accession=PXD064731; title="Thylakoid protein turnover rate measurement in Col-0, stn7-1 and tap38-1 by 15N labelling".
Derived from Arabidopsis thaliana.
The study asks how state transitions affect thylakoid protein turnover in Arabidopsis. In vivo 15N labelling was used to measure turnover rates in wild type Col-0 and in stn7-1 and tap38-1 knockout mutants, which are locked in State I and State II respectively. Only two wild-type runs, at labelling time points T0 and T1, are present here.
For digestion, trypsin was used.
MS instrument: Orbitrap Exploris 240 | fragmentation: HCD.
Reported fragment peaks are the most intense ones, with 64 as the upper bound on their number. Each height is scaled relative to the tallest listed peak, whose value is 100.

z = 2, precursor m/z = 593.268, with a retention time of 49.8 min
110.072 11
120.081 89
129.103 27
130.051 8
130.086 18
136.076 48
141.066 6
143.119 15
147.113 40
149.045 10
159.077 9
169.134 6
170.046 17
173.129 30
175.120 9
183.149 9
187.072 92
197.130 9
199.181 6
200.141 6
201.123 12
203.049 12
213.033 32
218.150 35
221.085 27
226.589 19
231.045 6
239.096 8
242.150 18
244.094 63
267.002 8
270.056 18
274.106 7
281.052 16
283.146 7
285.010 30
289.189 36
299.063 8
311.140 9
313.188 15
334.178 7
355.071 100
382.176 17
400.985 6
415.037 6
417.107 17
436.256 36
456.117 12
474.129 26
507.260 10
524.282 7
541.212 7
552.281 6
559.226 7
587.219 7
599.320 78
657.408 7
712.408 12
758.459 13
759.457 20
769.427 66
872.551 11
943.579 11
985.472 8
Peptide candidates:
  C(pyrocam)SGEGIYFAAK (75%)
Precursor neutral mass: 1184.521 Da
Peak assignments: 120.081 (imm(F)); 129.103 (y1-H2O); 130.086 (y1-NH3); 136.076 (imm(Y)); 147.113 (y1); 159.077 (int GE-CO); 187.072 (int GE); 200.141 (y2-H2O); 201.123 (y2-NH3); 203.049 (a2); 213.033 (b2-H2O); 218.150 (y2); 231.045 (b2); 244.094 (int GEG); 270.056 (b3-H2O); 274.106 (int SGE); 283.146 (int YF-CO); 289.189 (y3); 311.140 (int YF); 334.178 (int GIY); 382.176 (int YFA); 417.107 (b4); 436.256 (y4); 456.117 (b5-H2O); 474.129 (b5); 587.219 (b6); 599.320 (y5); 712.408 (y6); 769.427 (y7)